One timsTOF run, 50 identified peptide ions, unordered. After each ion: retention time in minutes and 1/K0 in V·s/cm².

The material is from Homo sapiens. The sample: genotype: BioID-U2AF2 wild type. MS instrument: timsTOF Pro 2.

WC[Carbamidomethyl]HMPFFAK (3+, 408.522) RT 61.9 min; 1/K0 = 0.805
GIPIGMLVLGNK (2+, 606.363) RT 83.4 min; 1/K0 = 0.925
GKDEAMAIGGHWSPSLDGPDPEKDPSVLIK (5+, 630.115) RT 71.9 min; 1/K0 = 0.966
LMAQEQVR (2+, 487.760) RT 33.5 min; 1/K0 = 0.865
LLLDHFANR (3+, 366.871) RT 53.0 min; 1/K0 = 0.752
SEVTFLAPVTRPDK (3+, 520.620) RT 59.4 min; 1/K0 = 0.860
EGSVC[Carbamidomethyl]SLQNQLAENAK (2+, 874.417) RT 55.6 min; 1/K0 = 1.120
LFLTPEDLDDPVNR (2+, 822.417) RT 80.0 min; 1/K0 = 1.077
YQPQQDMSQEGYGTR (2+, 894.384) RT 40.3 min; 1/K0 = 1.092
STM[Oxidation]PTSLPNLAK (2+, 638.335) RT 52.2 min; 1/K0 = 0.969
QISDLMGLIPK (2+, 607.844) RT 86.5 min; 1/K0 = 0.940
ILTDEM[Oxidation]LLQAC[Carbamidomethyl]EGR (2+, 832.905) RT 64.4 min; 1/K0 = 1.073
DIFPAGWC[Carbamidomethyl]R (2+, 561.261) RT 71.4 min; 1/K0 = 0.866
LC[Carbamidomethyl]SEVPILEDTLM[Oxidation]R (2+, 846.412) RT 79.6 min; 1/K0 = 1.087
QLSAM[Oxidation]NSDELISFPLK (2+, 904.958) RT 80.9 min; 1/K0 = 1.120
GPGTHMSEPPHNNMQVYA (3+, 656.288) RT 44.9 min; 1/K0 = 0.870
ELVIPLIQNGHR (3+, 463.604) RT 68.5 min; 1/K0 = 0.835
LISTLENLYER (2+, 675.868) RT 70.3 min; 1/K0 = 0.988
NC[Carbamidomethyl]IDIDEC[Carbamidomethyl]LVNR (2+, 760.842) RT 61.9 min; 1/K0 = 1.035
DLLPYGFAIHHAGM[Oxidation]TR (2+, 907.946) RT 63.9 min; 1/K0 = 1.236
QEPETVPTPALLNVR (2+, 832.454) RT 73.3 min; 1/K0 = 1.083
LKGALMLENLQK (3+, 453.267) RT 57.5 min; 1/K0 = 0.773
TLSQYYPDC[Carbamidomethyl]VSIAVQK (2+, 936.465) RT 69.1 min; 1/K0 = 1.152
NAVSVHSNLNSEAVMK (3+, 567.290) RT 44.1 min; 1/K0 = 0.828
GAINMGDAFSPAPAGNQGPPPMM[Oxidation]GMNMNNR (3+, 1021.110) RT 76.2 min; 1/K0 = 1.047
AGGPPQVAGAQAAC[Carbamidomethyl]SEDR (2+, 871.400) RT 38.1 min; 1/K0 = 1.092
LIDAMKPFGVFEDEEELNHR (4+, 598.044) RT 78.8 min; 1/K0 = 0.925
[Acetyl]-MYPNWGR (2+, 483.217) RT 68.5 min; 1/K0 = 0.851
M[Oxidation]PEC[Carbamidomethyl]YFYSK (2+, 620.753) RT 44.9 min; 1/K0 = 0.946
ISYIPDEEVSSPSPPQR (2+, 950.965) RT 61.0 min; 1/K0 = 1.143
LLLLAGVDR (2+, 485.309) RT 69.7 min; 1/K0 = 0.884
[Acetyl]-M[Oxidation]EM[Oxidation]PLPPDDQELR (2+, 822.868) RT 60.4 min; 1/K0 = 1.076
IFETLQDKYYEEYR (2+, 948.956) RT 63.7 min; 1/K0 = 1.174
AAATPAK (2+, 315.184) RT 8.5 min; 1/K0 = 0.697
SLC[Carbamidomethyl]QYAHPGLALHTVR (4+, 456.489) RT 53.0 min; 1/K0 = 0.831
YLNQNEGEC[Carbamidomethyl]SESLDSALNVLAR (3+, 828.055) RT 82.3 min; 1/K0 = 1.041
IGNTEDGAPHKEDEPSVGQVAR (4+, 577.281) RT 36.4 min; 1/K0 = 0.915
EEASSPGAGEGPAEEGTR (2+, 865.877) RT 30.0 min; 1/K0 = 1.050
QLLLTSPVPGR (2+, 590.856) RT 63.1 min; 1/K0 = 0.905
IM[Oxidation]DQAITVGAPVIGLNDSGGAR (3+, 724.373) RT 75.2 min; 1/K0 = 1.043
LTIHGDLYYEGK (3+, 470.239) RT 53.0 min; 1/K0 = 0.797
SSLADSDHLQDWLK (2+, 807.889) RT 69.1 min; 1/K0 = 1.097
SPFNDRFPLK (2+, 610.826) RT 55.8 min; 1/K0 = 0.947
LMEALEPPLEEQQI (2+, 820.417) RT 86.8 min; 1/K0 = 1.077
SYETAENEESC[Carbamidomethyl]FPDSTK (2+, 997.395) RT 48.1 min; 1/K0 = 1.112
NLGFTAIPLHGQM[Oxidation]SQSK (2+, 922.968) RT 59.8 min; 1/K0 = 1.188
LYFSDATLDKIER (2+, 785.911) RT 66.7 min; 1/K0 = 1.102
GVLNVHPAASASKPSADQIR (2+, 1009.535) RT 43.8 min; 1/K0 = 1.212
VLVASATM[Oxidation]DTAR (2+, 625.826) RT 38.2 min; 1/K0 = 0.984
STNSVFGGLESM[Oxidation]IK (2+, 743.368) RT 68.8 min; 1/K0 = 1.027